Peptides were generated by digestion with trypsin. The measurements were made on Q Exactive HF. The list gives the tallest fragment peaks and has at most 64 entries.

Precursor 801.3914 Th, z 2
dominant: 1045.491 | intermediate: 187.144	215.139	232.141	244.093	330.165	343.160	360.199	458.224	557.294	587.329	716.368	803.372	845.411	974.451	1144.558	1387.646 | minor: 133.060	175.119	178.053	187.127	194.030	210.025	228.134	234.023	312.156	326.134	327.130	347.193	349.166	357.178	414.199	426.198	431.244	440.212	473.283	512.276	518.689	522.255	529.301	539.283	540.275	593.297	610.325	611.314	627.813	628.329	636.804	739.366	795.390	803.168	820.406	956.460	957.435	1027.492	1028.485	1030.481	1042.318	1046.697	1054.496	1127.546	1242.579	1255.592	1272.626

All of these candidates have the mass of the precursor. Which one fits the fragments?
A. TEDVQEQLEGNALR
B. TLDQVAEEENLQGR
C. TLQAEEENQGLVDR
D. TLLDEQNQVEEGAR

The answer is TLDQVAEEENLQGR, option B.

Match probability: 99%
Ions assigned: y1 at 175.12; a2 at 187.14; b2 at 215.14; QV internal at 228.13; y2 at 232.14; DQ internal at 244.09; b3-H2O at 312.16; b3 at 330.17; DQV internal at 343.16; LDQ internal at 357.18; y3 at 360.20; y7-H2O^2 at 414.20; b4-H2O at 440.21; b4 at 458.22; y4 at 473.28; a5 at 529.30; b5-H2O at 539.28; b5 at 557.29; y5 at 587.33; b6-H2O at 610.33; y11-H2O^2 at 627.81; b6 at 628.33; y6 at 716.37; b7-H2O at 739.37; y7 at 845.41; y8-NH3 at 957.44; y8 at 974.45; y9 at 1045.49; y10 at 1144.56; b11 at 1242.58; y11-NH3 at 1255.59; y11 at 1272.63; y12 at 1387.65